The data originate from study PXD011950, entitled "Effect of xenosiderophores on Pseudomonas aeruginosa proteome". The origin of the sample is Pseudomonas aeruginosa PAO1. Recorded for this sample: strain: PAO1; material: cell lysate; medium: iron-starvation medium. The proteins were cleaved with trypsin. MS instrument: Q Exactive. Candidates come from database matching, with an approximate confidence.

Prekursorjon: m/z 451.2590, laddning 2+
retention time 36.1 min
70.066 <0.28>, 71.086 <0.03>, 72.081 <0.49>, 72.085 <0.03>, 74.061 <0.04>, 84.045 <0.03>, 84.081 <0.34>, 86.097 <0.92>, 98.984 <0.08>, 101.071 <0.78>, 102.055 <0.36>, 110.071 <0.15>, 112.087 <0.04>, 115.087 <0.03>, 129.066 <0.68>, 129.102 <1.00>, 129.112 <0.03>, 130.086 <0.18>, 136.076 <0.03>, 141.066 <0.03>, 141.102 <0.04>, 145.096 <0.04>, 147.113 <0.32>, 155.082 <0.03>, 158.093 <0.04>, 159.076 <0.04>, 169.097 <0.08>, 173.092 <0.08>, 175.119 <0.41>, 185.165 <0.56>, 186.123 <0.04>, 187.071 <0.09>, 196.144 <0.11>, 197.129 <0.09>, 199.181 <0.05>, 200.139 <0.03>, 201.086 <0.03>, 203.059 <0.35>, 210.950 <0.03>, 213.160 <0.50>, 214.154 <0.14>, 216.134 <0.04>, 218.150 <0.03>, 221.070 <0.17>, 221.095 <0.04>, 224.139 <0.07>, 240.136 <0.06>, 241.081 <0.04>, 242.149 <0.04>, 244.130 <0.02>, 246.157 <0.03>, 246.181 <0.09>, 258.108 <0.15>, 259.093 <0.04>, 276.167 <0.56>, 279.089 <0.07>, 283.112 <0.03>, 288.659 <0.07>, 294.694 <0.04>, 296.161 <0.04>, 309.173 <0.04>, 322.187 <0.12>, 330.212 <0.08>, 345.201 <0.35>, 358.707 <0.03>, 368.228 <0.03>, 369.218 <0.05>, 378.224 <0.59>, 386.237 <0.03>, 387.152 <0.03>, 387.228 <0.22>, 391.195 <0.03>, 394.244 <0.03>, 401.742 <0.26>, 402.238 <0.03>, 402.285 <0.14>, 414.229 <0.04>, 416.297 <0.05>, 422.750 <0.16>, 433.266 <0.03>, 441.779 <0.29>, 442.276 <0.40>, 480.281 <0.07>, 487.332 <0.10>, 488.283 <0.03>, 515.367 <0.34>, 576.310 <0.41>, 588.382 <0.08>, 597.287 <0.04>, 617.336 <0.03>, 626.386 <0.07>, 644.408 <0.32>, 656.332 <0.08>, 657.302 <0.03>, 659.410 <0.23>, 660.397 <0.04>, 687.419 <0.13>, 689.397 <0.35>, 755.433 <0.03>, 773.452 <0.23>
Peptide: GAEELRVK
Probability: 99%
Backbone bonds with an ion: 7 of 7; Precursor neutral mass: 900.503 Da; Residues the ladder does not order: none
Interpreted peaks: immonium V 72.081 | immonium E-H2O 84.045 | immonium K-NH3 84.081 | immonium L/I 86.097 | a2 101.071 | immonium E 102.055 | immonium R-NH3 112.087 | b2 129.066 | y1-H2O 129.102 | immonium R 129.112 | y1-NH3 130.086 | y1 147.113 | y2 246.181 | b3 258.108 | y6-H2O++ 378.224 | b4 387.152 | y6++ 387.228 | y3 402.285 | y7-NH3++ 414.229 | y7++ 422.750 | y4 515.367 | y5 644.408 | b6 656.332 | y6-H2O 755.433 | y6 773.452